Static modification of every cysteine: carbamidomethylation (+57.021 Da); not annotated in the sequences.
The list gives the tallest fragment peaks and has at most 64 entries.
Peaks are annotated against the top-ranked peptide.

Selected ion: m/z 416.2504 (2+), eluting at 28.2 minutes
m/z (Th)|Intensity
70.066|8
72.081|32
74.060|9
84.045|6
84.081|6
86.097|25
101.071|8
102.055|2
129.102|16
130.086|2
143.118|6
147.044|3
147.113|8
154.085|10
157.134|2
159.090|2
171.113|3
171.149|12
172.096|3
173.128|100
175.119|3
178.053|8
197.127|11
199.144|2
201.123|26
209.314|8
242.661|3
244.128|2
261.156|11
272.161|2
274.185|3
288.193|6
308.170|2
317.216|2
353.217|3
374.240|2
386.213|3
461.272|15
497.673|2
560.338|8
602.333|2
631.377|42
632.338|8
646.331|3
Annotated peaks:
147.113 → y1 +K
261.156 → y2 +N
374.240 → y3 +L
461.272 → y4 +S
560.338 → y5 +V
631.377 → y6 +A
201.123 → b2 +TV
272.161 → b3 +A
129.102 → y1-H2O
130.086 → y1-NH3
244.128 → y2-NH3
353.217 → b4-H2O
74.060 → a1
173.128 → a2
143.118 → int VA-CO
171.113 → int VA
72.081 → immonium V
84.081 → immonium K-NH3
86.097 → immonium L/I
Assignment: TVAVSLNK [confident]
Mods: none; Chemical formula: C36H66N10O12; Calculated monoisotopic mass: 830.4862 Da; Error: +0.1 ppm; Bond coverage: 6 of 7; Protein match: Fumarate hydratase class II (fumC, A0A9R0P5K4); Observed mass: 830.486 Da

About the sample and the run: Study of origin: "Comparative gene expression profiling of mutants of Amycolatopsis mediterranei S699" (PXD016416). Biological source: Amycolatopsis mediterranei S699. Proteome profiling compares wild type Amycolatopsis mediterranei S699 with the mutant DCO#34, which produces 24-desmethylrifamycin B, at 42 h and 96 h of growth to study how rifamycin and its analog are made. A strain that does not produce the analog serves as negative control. Proteolysis: trypsin. The peptides were measured on Q Exactive.